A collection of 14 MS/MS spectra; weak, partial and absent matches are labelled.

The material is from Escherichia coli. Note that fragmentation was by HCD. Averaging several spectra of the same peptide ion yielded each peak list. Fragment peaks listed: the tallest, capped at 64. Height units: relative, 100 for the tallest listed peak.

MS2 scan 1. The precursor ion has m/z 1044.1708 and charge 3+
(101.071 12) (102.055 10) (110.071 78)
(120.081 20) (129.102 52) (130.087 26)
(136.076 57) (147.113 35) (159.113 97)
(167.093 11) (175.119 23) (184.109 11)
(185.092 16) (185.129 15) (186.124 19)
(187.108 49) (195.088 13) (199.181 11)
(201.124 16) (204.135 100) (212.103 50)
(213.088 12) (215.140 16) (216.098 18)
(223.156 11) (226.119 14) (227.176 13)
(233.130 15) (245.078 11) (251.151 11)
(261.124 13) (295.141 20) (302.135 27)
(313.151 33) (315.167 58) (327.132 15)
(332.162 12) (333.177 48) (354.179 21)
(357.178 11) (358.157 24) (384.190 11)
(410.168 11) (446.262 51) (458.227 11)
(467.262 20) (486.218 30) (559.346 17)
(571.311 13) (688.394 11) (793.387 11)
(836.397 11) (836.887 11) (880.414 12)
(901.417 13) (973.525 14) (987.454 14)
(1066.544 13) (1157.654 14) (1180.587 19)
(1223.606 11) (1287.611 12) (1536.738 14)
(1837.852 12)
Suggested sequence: SVDPNTASPYASYLQYGHIAGIDEILEGK plus a sodium ion in place of a proton (+21.982 Da), site not determined [high, 90%]
Ion assignments:
Imm-Q	101.071
Imm-E	102.055
Imm-H	110.071
y1-H2O	129.102
y1-NH3	130.087
Imm-Y	136.076
y1	147.113
a2	159.113
y3(2+)	167.093
internal PN-CO	184.109
internal SP	185.092
internal IA	185.129
y2-H2O	186.124
b2	187.108
internal GH	195.088
internal IL-CO	199.181
y2	204.135
internal PN	212.103
internal DP	213.088
internal NT	216.098
internal HI-CO	223.156
internal IL	227.176
internal PY-CO	233.130
internal HI	251.151
internal PY	261.124
internal PNT-H2O	295.141
b3	302.135
internal PNT	313.151
y3-H2O	315.167
internal DPN	327.132
internal PYA	332.162
y3	333.177
internal TASP	357.178
internal YGH	358.157
internal PNTA	384.190
y4	446.262
internal QYGH	486.218
y5	559.346
y6	688.394
y10	1066.544
y22(2+)	1223.606

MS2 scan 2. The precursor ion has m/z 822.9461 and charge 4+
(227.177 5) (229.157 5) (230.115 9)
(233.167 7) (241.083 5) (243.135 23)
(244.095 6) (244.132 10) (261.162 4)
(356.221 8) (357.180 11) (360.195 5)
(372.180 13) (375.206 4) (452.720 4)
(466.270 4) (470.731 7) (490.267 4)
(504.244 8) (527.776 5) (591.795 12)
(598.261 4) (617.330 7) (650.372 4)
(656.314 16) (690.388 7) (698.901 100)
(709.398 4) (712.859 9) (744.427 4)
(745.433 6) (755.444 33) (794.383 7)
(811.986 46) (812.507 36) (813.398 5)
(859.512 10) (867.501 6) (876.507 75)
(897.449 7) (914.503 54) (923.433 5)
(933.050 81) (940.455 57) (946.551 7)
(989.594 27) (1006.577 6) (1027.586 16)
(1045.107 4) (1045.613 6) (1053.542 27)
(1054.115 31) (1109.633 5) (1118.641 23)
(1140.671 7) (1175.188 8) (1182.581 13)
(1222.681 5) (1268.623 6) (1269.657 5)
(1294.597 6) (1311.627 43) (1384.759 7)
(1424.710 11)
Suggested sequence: (ac)-TTN(deam)THTLQIEEILELLPHRFPFLLVDR [very high, 99%]
Monoisotopic mass: 3287.7554 Da
Share of listed intensity explained: 75%
Ion assignments:
internal IL	227.177
internal FL-CO	233.167
y4-NH3(2+)	243.135
internal FL	261.162
internal EIL	356.221
internal IEE	372.180
y11(3+)	466.270
b8(2+)	470.731
b10(2+)	591.795
b5	598.261
y10(2+)	650.372
b11(2+)	656.314
y11-NH3(2+)	690.388
y11(2+)	698.901
b12(2+)	712.859
y6-NH3	745.433
y12(2+)	755.444
b7-H2O	794.383
y13(2+)	811.986
y7	859.512
y14-H2O(2+)	867.501
y14(2+)	876.507
b8-NH3	923.433
y15(2+)	933.050
b8	940.455
y16(2+)	989.594
y8	1006.577
y17-H2O(2+)	1045.107
y17-NH3(2+)	1045.613
b9	1053.542
y17(2+)	1054.115
y18-H2O(2+)	1109.633
y18(2+)	1118.641
y19(2+)	1175.188
b10	1182.581
b11-NH3	1294.597
b11	1311.627
b12	1424.710

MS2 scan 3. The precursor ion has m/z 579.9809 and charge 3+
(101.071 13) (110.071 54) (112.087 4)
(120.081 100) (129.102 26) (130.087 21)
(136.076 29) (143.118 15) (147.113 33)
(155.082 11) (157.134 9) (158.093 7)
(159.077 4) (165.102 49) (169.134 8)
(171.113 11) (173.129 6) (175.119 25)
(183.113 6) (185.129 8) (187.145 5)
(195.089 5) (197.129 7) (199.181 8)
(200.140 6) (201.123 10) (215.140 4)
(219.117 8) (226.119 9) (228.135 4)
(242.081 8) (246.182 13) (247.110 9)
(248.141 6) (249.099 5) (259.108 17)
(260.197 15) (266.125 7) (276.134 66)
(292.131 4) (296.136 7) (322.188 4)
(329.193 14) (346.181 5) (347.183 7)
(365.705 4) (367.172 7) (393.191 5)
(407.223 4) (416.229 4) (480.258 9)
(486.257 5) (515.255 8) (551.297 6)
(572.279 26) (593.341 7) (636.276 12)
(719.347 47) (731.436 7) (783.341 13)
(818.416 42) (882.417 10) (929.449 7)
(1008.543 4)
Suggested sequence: TGHALLHTLYQQN(deam)LK [very high, 99%]
Monoisotopic mass: 1736.9210 Da
Share of listed intensity explained: 29%
Ion assignments:
Imm-Q	101.071
Imm-H	110.071
y1-H2O	129.102
y1-NH3	130.087
Imm-Y	136.076
y1	147.113
b2	159.077
y2	260.197
internal GHA	266.125
b3	296.136
internal HAL	322.188
b7(2+)	365.705
b4	367.172
b8-H2O(2+)	407.223
b8(2+)	416.229
b5	480.258
y4-NH3	486.257
internal HTLY	515.255
b6	593.341
y8	1008.543

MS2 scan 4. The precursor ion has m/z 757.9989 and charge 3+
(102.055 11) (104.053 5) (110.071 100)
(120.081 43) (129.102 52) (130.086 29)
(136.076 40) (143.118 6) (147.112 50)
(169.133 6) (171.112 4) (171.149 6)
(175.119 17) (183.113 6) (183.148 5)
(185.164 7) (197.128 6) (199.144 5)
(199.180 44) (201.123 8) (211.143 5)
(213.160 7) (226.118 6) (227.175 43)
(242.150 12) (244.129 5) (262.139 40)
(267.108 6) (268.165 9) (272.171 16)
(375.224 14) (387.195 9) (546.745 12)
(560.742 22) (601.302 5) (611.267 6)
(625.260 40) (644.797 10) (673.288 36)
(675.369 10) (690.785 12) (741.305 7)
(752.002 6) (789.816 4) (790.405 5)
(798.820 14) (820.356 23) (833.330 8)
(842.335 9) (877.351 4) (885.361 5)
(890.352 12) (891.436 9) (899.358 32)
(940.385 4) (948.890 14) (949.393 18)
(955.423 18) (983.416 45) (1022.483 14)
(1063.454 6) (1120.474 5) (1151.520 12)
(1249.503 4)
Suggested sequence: TREGNDFYHEMTDSN(deam)VIDK [very high, 99%]
Monoisotopic mass: 2270.9750 Da
Share of listed intensity explained: 66%
Ion assignments:
Imm-E	102.055
Imm-M	104.053
Imm-H	110.071
Imm-F	120.081
y1-H2O	129.102
y1-NH3	130.086
Imm-Y	136.076
y1	147.112
internal VI-CO	185.164
internal VI	213.160
y2-H2O	244.129
y2	262.139
internal HE	267.108
y3	375.224
b3	387.195
b9(2+)	560.742
b10(2+)	625.260
b6	673.288
b11(2+)	690.785
b12(2+)	741.305
precursor-H2O(3+)	752.002
b13-H2O(2+)	789.816
b13(2+)	798.820
b7	820.356
b14-H2O(2+)	833.330
b14(2+)	842.335
b16-H2O(2+)	940.385
b16(2+)	949.393
a8	955.423
b8	983.416
b9	1120.474
b10	1249.503

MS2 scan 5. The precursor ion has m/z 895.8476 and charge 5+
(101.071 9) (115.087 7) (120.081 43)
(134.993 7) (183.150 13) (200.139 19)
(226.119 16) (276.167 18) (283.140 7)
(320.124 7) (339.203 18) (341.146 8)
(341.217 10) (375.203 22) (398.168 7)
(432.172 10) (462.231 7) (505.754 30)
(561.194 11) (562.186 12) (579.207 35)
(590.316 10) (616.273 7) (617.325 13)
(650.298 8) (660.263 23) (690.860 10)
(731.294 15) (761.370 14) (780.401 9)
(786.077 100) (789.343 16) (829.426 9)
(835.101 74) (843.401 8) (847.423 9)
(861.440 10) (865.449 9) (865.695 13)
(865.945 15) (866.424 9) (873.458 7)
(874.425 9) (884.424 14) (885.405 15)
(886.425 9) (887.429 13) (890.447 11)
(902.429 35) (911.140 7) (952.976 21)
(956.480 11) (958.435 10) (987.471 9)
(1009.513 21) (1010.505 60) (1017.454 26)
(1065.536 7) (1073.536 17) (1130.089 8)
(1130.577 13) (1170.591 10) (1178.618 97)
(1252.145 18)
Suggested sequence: TTNDM(ox)PIIDPQGFDALNLFPLQINPHFTNALPEGHKGETR [high, 90%]
Monoisotopic mass: 4474.2016 Da
Share of listed intensity explained: 73%
Ion assignments:
Imm-Q	101.071
Imm-F	120.081
internal PQ	226.119
y2	276.167
internal PQG	283.140
internal GFD	320.124
internal PLQ	339.203
internal DPQ	341.146
internal LNL	341.217
y10(3+)	375.203
internal DPQG	398.168
b4	432.172
y4	462.231
y9(2+)	505.754
b5-H2O	561.194
b5-NH3	562.186
b5	579.207
internal PQGFDA	616.273
y21(3+)	786.077
b7	789.343
y22(3+)	835.101
y15(2+)	847.423
a8	874.425
b8-H2O	884.424
b8-NH3	885.405
y16-NH3(2+)	887.429
b8	902.429
y17(2+)	952.976
y18(2+)	1009.513
y9	1010.505
b9	1017.454
y19(2+)	1073.536
y20(2+)	1130.089
y20(2+) iso1	1130.577
y21(2+)	1178.618
y22(2+)	1252.145

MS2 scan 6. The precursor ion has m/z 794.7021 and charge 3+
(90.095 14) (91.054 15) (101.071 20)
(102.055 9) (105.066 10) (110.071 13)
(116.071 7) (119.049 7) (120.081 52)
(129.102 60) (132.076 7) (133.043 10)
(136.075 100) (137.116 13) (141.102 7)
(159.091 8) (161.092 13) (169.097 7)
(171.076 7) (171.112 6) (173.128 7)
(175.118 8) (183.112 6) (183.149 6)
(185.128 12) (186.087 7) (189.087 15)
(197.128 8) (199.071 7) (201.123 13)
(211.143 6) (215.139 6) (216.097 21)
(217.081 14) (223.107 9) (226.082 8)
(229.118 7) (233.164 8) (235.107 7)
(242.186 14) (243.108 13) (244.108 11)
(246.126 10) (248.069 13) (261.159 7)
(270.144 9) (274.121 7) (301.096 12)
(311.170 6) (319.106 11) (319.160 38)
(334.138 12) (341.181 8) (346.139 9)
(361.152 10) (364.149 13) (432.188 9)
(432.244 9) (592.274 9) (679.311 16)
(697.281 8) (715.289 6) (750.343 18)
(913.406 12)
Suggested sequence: TSYSEFLSQLANQYASC(cam)LKGD [high, 90%]
Monoisotopic mass: 2381.0845 Da
Share of listed intensity explained: 49%
Ion assignments:
Imm-Q	101.071
Imm-E	102.055
Imm-F	120.081
Imm-C(cam)	133.043
Imm-Y	136.075
a2	161.092
b2-H2O	171.076
b2	189.087
internal ASC(cam)-H2O	301.096
internal ASC(cam)	319.106
y3	319.160
b3-H2O	334.138
internal SEF-H2O	346.139
internal SC(cam)L	361.152
internal SEF	364.149
internal ASC(cam)L	432.188
y4	432.244
y5	592.274
y6	679.311
b6-H2O	697.281
b6	715.289
y7	750.343
y8	913.406

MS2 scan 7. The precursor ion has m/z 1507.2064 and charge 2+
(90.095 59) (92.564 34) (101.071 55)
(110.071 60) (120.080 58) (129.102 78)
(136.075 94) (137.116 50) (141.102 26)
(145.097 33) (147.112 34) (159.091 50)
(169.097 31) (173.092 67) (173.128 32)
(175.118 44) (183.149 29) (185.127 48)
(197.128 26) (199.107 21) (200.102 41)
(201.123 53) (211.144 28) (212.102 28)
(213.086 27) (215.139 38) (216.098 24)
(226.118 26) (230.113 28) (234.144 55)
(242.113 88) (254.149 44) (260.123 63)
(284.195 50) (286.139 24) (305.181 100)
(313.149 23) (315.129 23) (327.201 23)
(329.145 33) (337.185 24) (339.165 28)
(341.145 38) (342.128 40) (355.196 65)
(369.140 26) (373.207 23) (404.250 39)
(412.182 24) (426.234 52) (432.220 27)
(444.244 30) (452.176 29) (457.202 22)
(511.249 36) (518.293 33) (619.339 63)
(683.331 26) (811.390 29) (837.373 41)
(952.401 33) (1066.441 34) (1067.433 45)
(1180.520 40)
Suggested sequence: TASLAQEGATSSAVGFNIQLN(deam)DCDTNVASK [high, 85%]
Monoisotopic mass: 3012.3982 Da
Share of listed intensity explained: 50%
Ion assignments:
Imm-Q	101.071
Imm-F	120.080
y1-H2O	129.102
a2	145.097
y1	147.112
b2	173.092
internal GAT-H2O	212.102
internal GAT	230.113
y2	234.144
b3-H2O	242.113
b3	260.123
y3	305.181
internal QEG	315.129
internal AQE	329.145
b4-H2O	355.196
b4	373.207
y4	404.250
b5-H2O	426.234
internal GFNI	432.220
b5	444.244
y5	518.293
y6	619.339
b7-H2O	683.331
b9-H2O	811.390
y8	837.373
y9	952.401
y10	1067.433
y11	1180.520

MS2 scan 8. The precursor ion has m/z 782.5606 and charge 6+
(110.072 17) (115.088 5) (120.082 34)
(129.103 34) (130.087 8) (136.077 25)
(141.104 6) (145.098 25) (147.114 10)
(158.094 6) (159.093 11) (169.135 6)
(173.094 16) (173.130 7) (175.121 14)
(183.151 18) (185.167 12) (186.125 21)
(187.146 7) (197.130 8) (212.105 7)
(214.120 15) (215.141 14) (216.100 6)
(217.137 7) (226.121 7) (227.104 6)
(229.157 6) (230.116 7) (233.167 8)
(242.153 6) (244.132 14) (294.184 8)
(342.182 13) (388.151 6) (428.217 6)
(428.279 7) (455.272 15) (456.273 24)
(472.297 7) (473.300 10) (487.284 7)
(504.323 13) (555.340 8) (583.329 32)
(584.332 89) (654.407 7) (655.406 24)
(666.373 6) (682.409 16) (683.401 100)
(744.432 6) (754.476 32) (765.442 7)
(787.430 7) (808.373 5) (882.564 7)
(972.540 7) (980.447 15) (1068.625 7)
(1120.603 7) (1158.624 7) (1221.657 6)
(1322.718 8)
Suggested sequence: TAEGGAEHVQPITGDNIVN(deam)VLDDFRQAGYTVVTTSSEQGKPLFK [very low, 30%]; or TAEGGAEHVQPITGDN(deam)IVNVLDDFRQAGYTVVTTSSEQGKPLFK [very low, 30%]
Localization is not certain.
Ion assignments (top candidate):
Imm-H	110.072
Imm-F	120.082
y1-H2O	129.103
y1-NH3	130.087
Imm-Y	136.077
a2	145.098
y1	147.114
b2	173.094
y2	294.184
internal TGDN	388.151
y4	504.323
b10	980.447
y10	1120.603
y11	1221.657
y12	1322.718

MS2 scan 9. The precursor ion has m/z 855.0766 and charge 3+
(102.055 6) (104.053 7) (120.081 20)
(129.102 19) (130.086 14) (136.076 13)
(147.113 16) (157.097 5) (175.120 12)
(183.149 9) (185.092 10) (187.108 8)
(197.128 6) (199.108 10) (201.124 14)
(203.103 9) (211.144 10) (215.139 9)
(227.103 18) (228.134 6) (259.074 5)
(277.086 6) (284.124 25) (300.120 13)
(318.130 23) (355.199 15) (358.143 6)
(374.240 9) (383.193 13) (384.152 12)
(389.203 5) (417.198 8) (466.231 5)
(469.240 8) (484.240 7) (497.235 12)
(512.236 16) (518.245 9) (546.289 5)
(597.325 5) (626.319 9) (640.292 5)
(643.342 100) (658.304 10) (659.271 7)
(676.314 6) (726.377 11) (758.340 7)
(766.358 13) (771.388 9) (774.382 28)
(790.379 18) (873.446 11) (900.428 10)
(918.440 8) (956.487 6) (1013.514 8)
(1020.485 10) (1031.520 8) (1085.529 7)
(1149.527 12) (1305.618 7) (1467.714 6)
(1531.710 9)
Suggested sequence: TTDVTGTIELPEGVEM(ox)VMPGDN(deam)IK [moderate, 75%]; or TTDVTGTIELPEGVEMVM(ox)PGDN(deam)IK [very low, 15%]
Localization is not certain.
Ion assignments (top candidate):
Imm-E	102.055
Imm-M	104.053
y1-H2O	129.102
y1-NH3	130.086
y1	147.113
b2-H2O	185.092
b2	203.103
internal PEG	284.124
b3-H2O	300.120
b3	318.130
internal PEGV	383.193
a4	389.203
b4	417.198
internal PEGVE	512.236
b5	518.245
y6-H2O	626.319
b7-H2O	658.304
internal PEGVEM(ox)	659.271
b7	676.314
y7-NH3	758.340
b8-H2O	771.388
b9-H2O	900.428
b9	918.440
b10-H2O	1013.514
b10	1031.520

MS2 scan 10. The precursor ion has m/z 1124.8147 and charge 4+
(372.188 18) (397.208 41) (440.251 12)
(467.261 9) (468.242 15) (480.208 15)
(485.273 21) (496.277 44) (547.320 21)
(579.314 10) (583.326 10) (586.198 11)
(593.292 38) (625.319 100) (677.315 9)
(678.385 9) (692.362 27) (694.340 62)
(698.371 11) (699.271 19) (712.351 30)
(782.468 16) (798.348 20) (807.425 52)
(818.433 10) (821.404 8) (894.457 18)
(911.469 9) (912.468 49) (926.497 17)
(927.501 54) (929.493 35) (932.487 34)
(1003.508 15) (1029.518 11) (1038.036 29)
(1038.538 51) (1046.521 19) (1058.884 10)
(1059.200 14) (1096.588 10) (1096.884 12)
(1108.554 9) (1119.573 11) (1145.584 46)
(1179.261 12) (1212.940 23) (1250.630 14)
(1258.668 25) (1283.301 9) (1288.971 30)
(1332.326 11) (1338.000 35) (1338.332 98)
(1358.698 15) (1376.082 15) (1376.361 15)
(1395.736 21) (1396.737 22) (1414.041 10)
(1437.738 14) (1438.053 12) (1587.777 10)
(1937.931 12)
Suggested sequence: SVANLFDLTTFISSVDRDYLYPN(deam)PGSNIHIVNNGVDTSALR [low, 55%]; or SVANLFDLTTFISSVDRDYLYPNPGSN(deam)IHIVNNGVDTSALR [very low, 35%]
Localization is not certain.
Ion assignments (top candidate):
b4	372.188
b5-H2O	467.261
b5-NH3	468.242
b5	485.273
y5	547.320
y13(2+)	698.371
y8	818.433
y9	932.487
y20(2+)	1038.538
y10	1046.521
y11	1145.584
y32(3+)	1179.261
y33(3+)	1212.940
y34(3+)	1250.630
y12	1258.668
y35(3+)	1288.971
y36(3+)	1338.000
y36(3+) iso1	1338.332
y13	1395.736
y13 iso1	1396.737
y29(2+)	1587.777

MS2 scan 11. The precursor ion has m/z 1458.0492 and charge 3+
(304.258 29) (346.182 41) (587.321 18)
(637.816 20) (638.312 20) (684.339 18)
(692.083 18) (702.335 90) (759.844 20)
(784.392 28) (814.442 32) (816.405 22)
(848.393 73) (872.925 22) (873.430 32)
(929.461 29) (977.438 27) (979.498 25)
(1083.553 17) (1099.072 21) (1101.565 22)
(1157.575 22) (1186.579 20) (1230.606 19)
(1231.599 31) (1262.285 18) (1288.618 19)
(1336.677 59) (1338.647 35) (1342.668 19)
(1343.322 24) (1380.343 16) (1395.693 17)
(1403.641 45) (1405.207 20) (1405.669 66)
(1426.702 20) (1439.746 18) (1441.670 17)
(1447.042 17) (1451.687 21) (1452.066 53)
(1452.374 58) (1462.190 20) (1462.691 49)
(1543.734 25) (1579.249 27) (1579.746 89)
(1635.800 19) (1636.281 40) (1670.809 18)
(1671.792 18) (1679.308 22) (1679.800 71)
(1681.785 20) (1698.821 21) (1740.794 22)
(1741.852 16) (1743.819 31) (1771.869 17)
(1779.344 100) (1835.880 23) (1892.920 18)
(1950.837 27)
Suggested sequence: TMLLQN(deam)IAQSIAYN(deam)HPDC(cam)VLMVLLIDERPEEVTEMQR [very high, 99%]
Monoisotopic mass: 4371.1259 Da
Share of listed intensity explained: 54%
Ion assignments:
b3	346.182
b5	587.321
y10(2+)	637.816
y10(2+) iso1	638.312
b6-H2O	684.339
b6	702.335
y12(2+)	759.844
y13(2+)	816.405
y14(2+)	872.925
y14(2+) iso1	873.430
y15(2+)	929.461
b10-H2O	1083.553
b10	1101.565
y20(2+)	1230.606
y22(2+)	1336.677
y11	1403.641
y23(2+)	1405.207
precursor-H2O(3+)	1452.066
precursor-NH3(3+)	1452.374
y24(2+)	1462.691
y26(2+)	1579.746
y27(2+)	1636.281
y28-H2O(2+)	1670.809
y28(2+)	1679.800
y29(2+)	1743.819
y30(2+)	1779.344
y31(2+)	1835.880

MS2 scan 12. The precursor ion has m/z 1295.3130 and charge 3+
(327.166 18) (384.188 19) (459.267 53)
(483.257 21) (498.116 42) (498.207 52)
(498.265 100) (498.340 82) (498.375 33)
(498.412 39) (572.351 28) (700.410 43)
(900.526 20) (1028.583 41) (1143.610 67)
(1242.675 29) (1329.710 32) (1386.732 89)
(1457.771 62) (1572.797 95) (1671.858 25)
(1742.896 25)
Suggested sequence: TPTTVN(deam)GGTVHFKGEVVNAAC(cam)AVDAGSVDQTVQLGQVR [moderate, 70%]; or TPTTVNGGTVHFKGEVVN(deam)AAC(cam)AVDAGSVDQTVQLGQVR [very low, 15%]
Localization is not certain.
Ion assignments (top candidate):
y4	459.267
y5	572.351
y6	700.410
y8	900.526
y9	1028.583
y10	1143.610
y11	1242.675
y12	1329.710
y13	1386.732
y14	1457.771
y15	1572.797
y16	1671.858
y17	1742.896

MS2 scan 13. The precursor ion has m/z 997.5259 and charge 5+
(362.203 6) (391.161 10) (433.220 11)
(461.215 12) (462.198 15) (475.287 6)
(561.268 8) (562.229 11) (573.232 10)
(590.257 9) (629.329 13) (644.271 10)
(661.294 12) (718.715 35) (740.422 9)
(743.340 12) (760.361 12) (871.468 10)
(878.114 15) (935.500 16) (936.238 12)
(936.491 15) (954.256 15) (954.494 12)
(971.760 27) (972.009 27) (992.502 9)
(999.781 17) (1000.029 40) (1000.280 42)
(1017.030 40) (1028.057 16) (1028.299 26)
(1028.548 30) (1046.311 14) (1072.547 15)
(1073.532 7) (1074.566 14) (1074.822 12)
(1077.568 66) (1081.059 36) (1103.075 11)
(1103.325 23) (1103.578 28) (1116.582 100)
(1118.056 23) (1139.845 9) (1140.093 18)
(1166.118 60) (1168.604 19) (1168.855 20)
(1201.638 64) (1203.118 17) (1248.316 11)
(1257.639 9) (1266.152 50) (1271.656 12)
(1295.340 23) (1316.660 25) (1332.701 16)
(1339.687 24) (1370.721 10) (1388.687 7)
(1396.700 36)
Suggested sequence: TVINFDNAIIAAGSRPIQLPFIPHEDPRIWDSTDALELKEVPER [low, 60%]
Ion assignments:
y5	629.329
y18(3+)	718.715
y22(3+)	878.114
b28(3+)	1028.548
y18(2+)	1077.568
y22(2+)	1316.660
y35(3+)	1332.701

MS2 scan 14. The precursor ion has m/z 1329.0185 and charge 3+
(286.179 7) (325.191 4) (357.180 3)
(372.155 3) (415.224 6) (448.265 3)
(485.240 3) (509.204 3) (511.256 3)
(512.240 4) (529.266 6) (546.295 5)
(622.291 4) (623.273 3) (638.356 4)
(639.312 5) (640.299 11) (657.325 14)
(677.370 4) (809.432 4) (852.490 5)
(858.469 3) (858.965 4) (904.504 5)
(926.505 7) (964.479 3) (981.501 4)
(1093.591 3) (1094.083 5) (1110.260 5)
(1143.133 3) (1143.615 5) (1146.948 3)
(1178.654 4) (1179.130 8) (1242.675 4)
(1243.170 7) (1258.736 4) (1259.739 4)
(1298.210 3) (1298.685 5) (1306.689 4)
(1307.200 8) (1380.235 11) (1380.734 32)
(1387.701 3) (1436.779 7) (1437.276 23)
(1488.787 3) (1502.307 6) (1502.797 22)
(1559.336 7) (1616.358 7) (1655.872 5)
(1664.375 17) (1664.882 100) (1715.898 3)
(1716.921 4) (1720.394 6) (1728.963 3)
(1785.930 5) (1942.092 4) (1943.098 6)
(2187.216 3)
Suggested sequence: TALENQPNLMIFQQAVEDLIVEN(deam)DRVVGAVTQMGLK [very high, 99%]
Monoisotopic mass: 3984.0336 Da
Share of listed intensity explained: 76%
Ion assignments:
b3	286.179
internal PNL	325.191
internal LEN	357.180
internal ENQ	372.155
b4	415.224
y4	448.265
internal LENQ	485.240
b5-H2O	511.256
b5-NH3	512.240
b5	529.266
b6-H2O	639.312
b6-NH3	640.299
b6	657.325
y6	677.370
y15(2+)	809.432
y16(2+)	858.965
y9	904.504
b9-NH3	964.479
b9	981.501
y20(2+)	1094.083
y21(2+)	1143.615
y22(2+)	1179.130
y23(2+)	1243.170
y12	1258.736
y12 iso1	1259.739
y24-H2O(2+)	1298.210
y24-NH3(2+)	1298.685
y24(2+)	1307.200
y25(2+)	1380.734
y26(2+)	1437.276
y14	1488.787
y27(2+)	1502.797
y28(2+)	1559.336
y29(2+)	1616.358
y30-H2O(2+)	1655.872
y30(2+)	1664.882
y16	1716.921
y31-NH3(2+)	1720.394
y32(2+)	1785.930
y18	1943.098